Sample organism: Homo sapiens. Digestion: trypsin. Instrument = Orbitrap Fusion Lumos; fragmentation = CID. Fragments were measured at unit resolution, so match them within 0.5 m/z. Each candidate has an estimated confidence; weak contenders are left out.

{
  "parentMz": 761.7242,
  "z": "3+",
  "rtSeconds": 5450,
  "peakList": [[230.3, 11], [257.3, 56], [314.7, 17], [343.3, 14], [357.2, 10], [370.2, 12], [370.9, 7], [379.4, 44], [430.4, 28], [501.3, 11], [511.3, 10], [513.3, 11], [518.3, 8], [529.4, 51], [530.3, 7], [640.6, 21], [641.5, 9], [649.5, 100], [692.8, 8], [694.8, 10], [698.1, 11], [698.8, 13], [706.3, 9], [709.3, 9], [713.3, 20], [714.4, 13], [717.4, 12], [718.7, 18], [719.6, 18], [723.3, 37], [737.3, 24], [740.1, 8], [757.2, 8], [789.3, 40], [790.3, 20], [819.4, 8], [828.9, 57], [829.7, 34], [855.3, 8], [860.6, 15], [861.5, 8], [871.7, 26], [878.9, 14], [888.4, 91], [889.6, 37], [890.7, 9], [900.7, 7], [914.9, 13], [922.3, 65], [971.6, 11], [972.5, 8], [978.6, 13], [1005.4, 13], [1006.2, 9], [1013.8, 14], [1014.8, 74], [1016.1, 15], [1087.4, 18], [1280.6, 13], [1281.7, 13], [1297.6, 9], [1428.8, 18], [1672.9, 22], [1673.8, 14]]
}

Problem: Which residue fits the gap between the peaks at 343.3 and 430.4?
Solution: The distance between the peaks is 87.1, which fits the residue mass of serine (S), 87.0.

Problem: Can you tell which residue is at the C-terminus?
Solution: Arginine, i.e. R.

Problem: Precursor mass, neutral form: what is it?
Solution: It is 2282.151 Da, since (m/z − 1.00728) × 3 gives that value.

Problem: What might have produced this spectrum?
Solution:
1. [+229.1629]-LSVPYVPQVTDEDRLS[+79.9663]R (99%)

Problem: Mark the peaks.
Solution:
257.3 → y4-H3PO4 2+
314.7 → y5-H3PO4 2+
343.3 → b1
357.2 → y3-H3PO4
379.4 → y6-H3PO4 2+
430.4 → b2
501.3 → a3
511.3 → b3-H2O
513.3 → y4-H3PO4
529.4 → b3
530.3 → b3 13C
649.5 → y11-H3PO4 2+ or y10 2+
698.8 → y11 2+ or y12-H3PO4 2+
709.3 → y5-NH3
757.2 → y6-H3PO4
789.3 → b5
790.3 → b5 13C
855.3 → y6
860.6 → a6
888.4 → b6
914.9 → b14 2+
922.3 → y16-H3PO4 2+
1280.6 → y10-H2O
1281.7 → y10-H2O 13C
1297.6 → y11-H3PO4
1428.8 → b11
1672.9 → b13
1673.8 → b13 13C

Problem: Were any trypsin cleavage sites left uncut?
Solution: 1 left uncut: after R14.

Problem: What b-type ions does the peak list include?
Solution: b1, b2, b3, b5, b6, b11, b13 and b14.

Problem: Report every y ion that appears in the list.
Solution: y6.

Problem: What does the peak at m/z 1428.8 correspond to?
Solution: The ion observed at m/z 1428.8 is b11. It represents the first 11 residues (LSVPYVPQVTD), charge 1+.